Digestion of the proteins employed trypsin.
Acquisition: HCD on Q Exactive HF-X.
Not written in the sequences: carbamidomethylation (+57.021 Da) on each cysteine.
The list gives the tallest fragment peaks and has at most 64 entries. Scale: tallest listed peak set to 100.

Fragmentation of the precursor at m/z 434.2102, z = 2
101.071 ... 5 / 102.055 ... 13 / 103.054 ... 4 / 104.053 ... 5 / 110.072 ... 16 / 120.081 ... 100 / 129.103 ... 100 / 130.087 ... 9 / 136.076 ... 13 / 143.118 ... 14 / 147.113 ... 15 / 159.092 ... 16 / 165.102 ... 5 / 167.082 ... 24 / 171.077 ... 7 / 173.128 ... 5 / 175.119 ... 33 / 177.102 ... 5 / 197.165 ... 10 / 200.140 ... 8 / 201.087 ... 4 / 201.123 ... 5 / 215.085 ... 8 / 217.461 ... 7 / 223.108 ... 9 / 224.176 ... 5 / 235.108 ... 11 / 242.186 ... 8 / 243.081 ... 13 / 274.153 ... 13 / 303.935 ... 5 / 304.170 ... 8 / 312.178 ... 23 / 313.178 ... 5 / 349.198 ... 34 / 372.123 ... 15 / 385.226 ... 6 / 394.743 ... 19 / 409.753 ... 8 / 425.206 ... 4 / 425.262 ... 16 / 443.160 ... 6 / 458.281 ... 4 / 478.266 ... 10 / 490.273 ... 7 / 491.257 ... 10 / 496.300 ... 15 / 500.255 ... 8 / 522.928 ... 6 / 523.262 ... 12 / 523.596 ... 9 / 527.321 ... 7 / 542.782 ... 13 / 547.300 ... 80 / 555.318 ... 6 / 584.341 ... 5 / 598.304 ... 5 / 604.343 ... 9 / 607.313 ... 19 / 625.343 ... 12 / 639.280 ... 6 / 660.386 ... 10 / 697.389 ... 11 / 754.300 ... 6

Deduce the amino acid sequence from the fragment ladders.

Given a precursor m/z of 434.2102 and a charge of 2+, the neutral mass equals 866.406 Da.

Take water plus a proton (19.018) as the start and read the y series from the C-terminus:
y1 175.119: +156.101 = R
y2 312.178: +137.059 = H
y3 425.262: +113.084 = L/I
y4 496.300: +71.038 = A
y5 625.343: +129.043 = E
From the final y ion to the whole peptide (MH+): 242.07 = unidentified residues

The b series is read from the N-terminus and starts from a proton (1.007):
b? 243.081: +242.074 = unidentified residues
b? 372.123: +129.042 = E
b? 443.160: +71.037 = A
From the final b ion to the full peptide (MH+, water subtracted): 406.24 = unidentified residues

Putting the steps together: [242.074]EALHR. This is not a full sequence. L is written for L/I.

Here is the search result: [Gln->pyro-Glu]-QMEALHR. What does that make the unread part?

242.074 = [Gln->pyro-Glu]-QM (calculated 242.073)
Calculated mass 866.407 Da; observed 866.406 Da.

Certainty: very strong, 99%
Explained peaks:
mz,ion
101.071,imm. Q
102.055,imm. E
104.053,imm. M
110.072,imm. H
175.119,y1
215.085,a2
243.081,b2
304.170,y5-H2O(2+)
312.178,y2
313.178,y5(2+)
372.123,b3
425.206,precursor-H2O(2+)
425.262,y3
443.160,b4
496.300,y4
625.343,y5